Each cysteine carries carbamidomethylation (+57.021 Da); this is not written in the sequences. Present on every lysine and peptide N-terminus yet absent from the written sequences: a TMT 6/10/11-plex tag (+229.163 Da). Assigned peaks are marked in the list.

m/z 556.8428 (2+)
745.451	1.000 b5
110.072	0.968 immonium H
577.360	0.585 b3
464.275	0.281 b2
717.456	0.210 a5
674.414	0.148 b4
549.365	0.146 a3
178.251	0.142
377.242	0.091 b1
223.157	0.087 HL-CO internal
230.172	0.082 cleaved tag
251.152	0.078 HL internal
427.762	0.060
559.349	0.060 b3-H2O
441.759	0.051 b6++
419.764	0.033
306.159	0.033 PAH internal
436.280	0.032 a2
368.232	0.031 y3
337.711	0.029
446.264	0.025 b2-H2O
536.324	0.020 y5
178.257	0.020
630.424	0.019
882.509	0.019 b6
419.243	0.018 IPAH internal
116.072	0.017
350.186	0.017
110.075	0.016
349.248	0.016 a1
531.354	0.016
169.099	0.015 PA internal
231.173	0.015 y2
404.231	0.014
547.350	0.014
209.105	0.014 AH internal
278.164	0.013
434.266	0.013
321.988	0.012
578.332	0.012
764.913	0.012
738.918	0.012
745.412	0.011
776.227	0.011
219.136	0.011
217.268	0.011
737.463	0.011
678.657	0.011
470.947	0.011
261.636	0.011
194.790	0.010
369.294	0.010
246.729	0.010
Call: FSIPAHLV 98%
Modified residues: only the fixed ones; Elemental formula: C51[13C]4H86N11[15N]O12; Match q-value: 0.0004; Protein match: 5-methylthioadenosine/S-adenosylhomocysteine deaminase (mtaD, B8FRL9); Location: 377-384; Species: Desulfitobacterium hafniense; Observed mass: 1111.671 Da; Cleavage: one end was not made by the enzyme; Order not shown by the fragments: L7-V8

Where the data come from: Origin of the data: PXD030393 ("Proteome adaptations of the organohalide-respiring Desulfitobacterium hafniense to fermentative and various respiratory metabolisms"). Organism: Desulfitobacterium hafniense DCB-2. Digest: trypsin. MS/MS on Orbitrap Fusion Lumos, fragmentation by HCD.